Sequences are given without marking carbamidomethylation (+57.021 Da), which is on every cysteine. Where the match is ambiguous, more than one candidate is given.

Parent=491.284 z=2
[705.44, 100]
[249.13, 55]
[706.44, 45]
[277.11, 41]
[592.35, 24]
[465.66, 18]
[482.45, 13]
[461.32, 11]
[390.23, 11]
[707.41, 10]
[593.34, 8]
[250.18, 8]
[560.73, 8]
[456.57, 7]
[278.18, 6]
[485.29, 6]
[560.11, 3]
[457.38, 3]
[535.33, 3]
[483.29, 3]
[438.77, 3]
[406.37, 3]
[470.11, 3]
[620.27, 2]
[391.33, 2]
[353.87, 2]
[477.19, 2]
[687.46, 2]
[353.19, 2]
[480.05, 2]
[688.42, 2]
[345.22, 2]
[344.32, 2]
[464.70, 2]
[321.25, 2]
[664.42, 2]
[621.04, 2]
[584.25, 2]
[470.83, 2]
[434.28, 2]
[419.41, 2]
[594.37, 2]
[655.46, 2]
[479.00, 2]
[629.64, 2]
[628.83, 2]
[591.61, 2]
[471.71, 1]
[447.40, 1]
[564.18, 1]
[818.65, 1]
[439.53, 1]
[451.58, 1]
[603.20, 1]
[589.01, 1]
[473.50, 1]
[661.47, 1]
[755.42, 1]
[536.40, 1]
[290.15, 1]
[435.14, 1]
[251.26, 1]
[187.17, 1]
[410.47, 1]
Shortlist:
#1 YIIGTISSK (0.99)
Mods: none | Elemental formula: C45H76N10O14 | Calculated monoisotopic mass: 980.5542 Da | Intensity explained: 67% | Bonds covered: 3 of 8 | Measured neutral mass: 980.553 Da
Peaks accounted for: a2 at 249.13, b2 at 277.11, b3 at 390.23, b3 iso1 at 391.33, prec-H2O(2+) at 482.45, y5 at 535.33, y5 iso1 at 536.40, y6 at 592.35, y6 iso1 at 593.34, y7 at 705.44, y7 iso1 at 706.44

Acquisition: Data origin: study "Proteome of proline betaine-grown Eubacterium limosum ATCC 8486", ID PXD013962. This one is from Eubacterium limosum. Anaerobic cultures harvested at OD600 0.45; cryogrinding, RIPA and urea/thiourea lysis, TCA precipitation, trypsin digestion; 2D LC (high-pH C18, 8 fractions, then low-pH C18) on Orbitrap Fusion with CID/ETD ion-trap MS2. Recorded for this sample: strain: ATCC 8486; material: cells; medium: defined medium with 50 mM proline betaine; treatment: growth substrate proline betaine. Proteins were subjected to digestion with trypsin. Data were collected on Orbitrap Fusion. MS2 resolution: low (0.5 m/z tolerance).